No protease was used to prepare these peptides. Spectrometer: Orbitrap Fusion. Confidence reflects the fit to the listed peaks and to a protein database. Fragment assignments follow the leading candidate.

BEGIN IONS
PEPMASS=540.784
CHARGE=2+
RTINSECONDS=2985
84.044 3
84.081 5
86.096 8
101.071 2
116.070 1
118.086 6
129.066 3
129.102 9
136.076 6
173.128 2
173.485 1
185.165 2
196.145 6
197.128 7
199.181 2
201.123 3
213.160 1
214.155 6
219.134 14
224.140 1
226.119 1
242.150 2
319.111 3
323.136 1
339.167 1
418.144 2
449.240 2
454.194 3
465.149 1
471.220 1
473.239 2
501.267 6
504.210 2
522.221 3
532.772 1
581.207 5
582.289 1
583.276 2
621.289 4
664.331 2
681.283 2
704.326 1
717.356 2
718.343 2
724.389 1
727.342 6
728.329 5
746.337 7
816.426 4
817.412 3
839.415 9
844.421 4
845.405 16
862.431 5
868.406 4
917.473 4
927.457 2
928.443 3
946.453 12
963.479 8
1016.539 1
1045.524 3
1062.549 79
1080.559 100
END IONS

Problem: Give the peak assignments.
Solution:
84.044 Q-NH3 immonium
84.081 K-NH3 immonium
86.096 L/I immonium
101.071 a(1)
118.086 y(1)
136.076 Y immonium
201.123 y(2)-H2O
214.155 a(2)
219.134 y(2)
224.140 b(2)-H2O
242.150 b(2)
339.167 b(3)-H2O
454.194 b(4)-H2O
473.239 b(8)-H2O++
522.221 int(DDKY)
582.289 b(5)-H2O
583.276 b(5)-NH3
724.389 y(6)
746.337 b(6)-NH3
839.415 y(7)
844.421 b(7)-H2O
845.405 b(7)-NH3
862.431 b(7)
946.453 b(8)-NH3
963.479 b(8)
1080.559 parent

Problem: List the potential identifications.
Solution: QIDDKYVTV - firm